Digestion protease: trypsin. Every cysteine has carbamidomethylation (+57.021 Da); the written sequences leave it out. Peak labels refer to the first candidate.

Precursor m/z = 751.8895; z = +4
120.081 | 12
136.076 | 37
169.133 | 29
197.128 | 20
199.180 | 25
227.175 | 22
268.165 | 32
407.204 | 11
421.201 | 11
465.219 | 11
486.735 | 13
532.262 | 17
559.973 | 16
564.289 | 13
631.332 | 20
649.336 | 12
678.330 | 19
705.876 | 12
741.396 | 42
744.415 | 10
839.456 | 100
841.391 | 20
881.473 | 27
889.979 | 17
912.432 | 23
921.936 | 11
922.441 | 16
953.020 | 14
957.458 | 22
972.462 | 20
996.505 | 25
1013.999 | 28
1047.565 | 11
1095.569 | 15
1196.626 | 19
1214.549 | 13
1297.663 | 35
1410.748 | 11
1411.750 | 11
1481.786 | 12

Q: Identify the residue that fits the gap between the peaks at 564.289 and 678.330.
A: A difference of 114.041 is observed; it matches asparagine (N), residue mass 114.043.

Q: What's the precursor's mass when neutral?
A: (m/z − 1.00728) × 4 = 3003.529 Da.

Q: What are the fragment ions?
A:
- 532.262: y4+
- 631.332: y5+ +V
- 744.415: y6+ +L
- 881.473: y7+ +H
- 996.505: y8+ +D
- 1095.569: y9+ +V
- 1196.626: y10+ +T
- 1297.663: y11+ +T
- 649.336: y11++
- 1410.748: y12+ +L
- 705.876: y12++
- 1481.786: y13+ +A
- 741.396: y13++
- 839.456: y15++ +PV
- 559.973: y15+++
- 953.020: y18++ +GGL
- 465.219: b4+
- 564.289: b5+ +V
- 678.330: b6+ +N
- 841.391: b7+ +Y
- 421.201: b7++
- 912.432: b8+ +A
- 1214.549: b12+
- 169.133: internal PV-CO
- 197.128: internal PV
- 268.165: internal GLP
- 136.076: Imm-Y
- 1411.750: y12+ isotope

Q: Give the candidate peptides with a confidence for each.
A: AQHQVNYASTGGLPVALTTVDHLVNWGR (confidence 0.99)